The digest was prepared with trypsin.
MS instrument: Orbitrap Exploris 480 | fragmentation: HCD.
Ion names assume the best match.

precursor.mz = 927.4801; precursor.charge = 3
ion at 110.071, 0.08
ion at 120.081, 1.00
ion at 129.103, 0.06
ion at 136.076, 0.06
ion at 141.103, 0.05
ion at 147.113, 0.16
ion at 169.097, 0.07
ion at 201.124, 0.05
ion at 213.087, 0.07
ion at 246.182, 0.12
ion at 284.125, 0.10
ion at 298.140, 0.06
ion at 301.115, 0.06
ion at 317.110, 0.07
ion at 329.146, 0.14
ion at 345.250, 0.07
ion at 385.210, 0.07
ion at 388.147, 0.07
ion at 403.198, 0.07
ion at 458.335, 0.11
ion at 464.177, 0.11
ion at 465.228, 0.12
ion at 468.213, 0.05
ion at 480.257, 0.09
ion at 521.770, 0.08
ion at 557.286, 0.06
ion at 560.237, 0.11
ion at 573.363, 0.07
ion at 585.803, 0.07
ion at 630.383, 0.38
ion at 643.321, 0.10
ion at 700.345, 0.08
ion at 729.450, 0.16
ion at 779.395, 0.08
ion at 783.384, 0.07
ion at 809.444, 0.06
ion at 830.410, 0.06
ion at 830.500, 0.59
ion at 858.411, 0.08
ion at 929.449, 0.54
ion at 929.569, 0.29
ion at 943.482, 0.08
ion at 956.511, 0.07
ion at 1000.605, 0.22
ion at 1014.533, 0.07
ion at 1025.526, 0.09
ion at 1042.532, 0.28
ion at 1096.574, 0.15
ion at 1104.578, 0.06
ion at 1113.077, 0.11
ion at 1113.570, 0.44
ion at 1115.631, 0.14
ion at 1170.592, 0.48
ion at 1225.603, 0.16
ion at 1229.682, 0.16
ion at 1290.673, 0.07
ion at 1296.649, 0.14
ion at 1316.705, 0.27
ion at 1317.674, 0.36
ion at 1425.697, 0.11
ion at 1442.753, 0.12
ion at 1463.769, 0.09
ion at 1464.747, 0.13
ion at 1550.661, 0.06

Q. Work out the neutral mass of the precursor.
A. 2779.418 Da, calculated as (m/z − 1.00728) × 3.

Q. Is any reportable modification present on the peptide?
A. No reportable modification.

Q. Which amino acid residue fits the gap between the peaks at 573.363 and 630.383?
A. The peaks are 57.020 apart, matching glycine (G) with residue mass 57.021.

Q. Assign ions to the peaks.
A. 147.113 y1 +K, 246.182 y2 +V, 345.250 y3 +V, 458.335 y4 +L, 573.363 y5 +D, 630.383 y6 +G, 729.450 y7 +V, 830.500 y8 +T, 929.569 y9 +V, 1000.605 y10 +A, 1115.631 y11 +D, 1229.682 y12 +N, 1316.705 y13 +S, 1463.769 y14 +F, 480.257 b5, 643.321 b6 +Y, 700.345 b7 +G, 858.411 b9 +TG, 929.449 b10 +A, 465.228 b10++, 1042.532 b11 +I, 521.770 b11++, 1113.570 b12 +A, 557.286 b12++, 1170.592 b13 +G, 585.803 b13++, 129.103 y1-H2O, 783.384 b8-H2O, 1014.533 a11, 201.124 internal VT, 301.115 internal NDA, 317.110 internal SND, 385.210 internal VGDL, 388.147 internal SNDA, 464.177 internal FSND, 110.071 imm H, 120.081 imm F, 136.076 imm Y

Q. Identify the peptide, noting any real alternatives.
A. SAAIHYGTGAIAGFFSNDAVTVGDLVVK
Estimated confidence: 0.99
Likely interfering peptide: APDFEAEAVFDQEFIK, charge 2, m/z 928.44; its peaks: 169.097 b2, 284.125 b3, 560.237 b5, 779.395 y6, 1025.526 y8, 1096.574 y9, 1225.603 y10, 1296.649 y11, 1425.697 y12